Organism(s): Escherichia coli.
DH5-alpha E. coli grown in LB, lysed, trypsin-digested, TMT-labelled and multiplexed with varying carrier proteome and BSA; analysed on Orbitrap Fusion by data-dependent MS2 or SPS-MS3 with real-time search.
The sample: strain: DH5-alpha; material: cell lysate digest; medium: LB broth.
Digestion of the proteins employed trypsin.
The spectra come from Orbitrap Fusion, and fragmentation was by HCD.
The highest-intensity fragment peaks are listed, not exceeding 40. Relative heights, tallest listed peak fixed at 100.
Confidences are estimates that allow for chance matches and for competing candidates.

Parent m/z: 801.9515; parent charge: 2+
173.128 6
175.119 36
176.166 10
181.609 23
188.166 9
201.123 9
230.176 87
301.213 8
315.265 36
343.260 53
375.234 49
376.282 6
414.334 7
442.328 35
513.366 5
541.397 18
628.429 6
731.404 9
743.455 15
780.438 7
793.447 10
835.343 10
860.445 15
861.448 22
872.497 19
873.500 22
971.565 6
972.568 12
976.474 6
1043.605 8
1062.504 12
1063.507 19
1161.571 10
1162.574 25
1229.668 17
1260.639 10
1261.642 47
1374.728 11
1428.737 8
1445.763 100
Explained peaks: b1 at 343.260 | y3 at 375.234 | a1 at 315.265 | y1 at 175.119 | b2 at 442.328 | b6 at 872.497 | b3 at 541.397 | y8 at 860.445 | b5 at 743.455 | y10 at 1062.504 | y11 at 1161.571 | precursor-NH3 2+ at 793.447 | y12 at 1260.639 | y7 at 731.404 | internal TV at 201.123 | a2 at 414.334 | b7 at 971.565 | internal TV-CO at 173.128 | b4 at 628.429
Candidate peptides: {"[TMT6plex]-IVVSDEVAADTVR": "almost certain"}
Cleavages seen: 9 of 12
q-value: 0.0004
Protein match: PTS system mannose-specific EIIAB component (manX, P69799)
Species: Escherichia coli
Neutral mass: 1601.888 Da
Peptide ends: one end was not made by the enzyme